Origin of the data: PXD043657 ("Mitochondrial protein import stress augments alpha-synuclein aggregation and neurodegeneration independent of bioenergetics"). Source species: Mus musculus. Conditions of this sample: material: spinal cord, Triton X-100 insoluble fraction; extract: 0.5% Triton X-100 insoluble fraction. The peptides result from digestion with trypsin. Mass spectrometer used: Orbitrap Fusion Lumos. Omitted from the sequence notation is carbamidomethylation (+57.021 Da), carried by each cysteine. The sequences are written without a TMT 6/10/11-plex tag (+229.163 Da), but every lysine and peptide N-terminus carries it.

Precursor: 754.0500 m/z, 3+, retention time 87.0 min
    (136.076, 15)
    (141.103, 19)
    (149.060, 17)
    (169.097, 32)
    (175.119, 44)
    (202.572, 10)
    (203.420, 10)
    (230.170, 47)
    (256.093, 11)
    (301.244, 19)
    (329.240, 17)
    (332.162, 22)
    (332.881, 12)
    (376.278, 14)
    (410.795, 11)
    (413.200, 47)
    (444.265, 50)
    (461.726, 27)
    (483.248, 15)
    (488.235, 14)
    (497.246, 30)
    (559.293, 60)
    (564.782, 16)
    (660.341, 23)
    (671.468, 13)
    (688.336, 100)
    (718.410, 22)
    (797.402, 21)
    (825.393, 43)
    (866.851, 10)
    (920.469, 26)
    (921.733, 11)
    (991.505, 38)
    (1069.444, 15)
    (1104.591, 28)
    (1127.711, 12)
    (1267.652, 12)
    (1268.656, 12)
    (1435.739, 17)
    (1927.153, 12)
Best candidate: VN[Deamidated]DEHPAYLASDEITTVR 0.99
Mods: deamidation on N2; Molecular formula: C95[13C]4H155N24[15N]O35; Monoisotopic mass: 2259.1222 Da; Precursor error: +2.6 ppm; Bond coverage: 12 of 17; Observed mass: 2259.128 Da; Stretches of unproven order: S11-D12, E13-V17
Peak annotations: {"175.119": "y1", "718.410": "y6", "920.469": "y8", "991.505": "y9", "1104.591": "y10", "1267.652": "y11", "1435.739": "y13", "329.240": "b1", "444.265": "b2", "559.293": "b3", "688.336": "b4", "825.393": "b5", "413.200": "b5^2+", "461.726": "b6^2+", "497.246": "b7^2+", "301.244": "a1", "660.341": "a4", "797.402": "a5", "141.103": "PA-28 internal", "169.097": "PA internal", "332.162": "PAY internal", "136.076": "imm Y", "230.170": "whole tag", "1268.656": "y11 isotope"}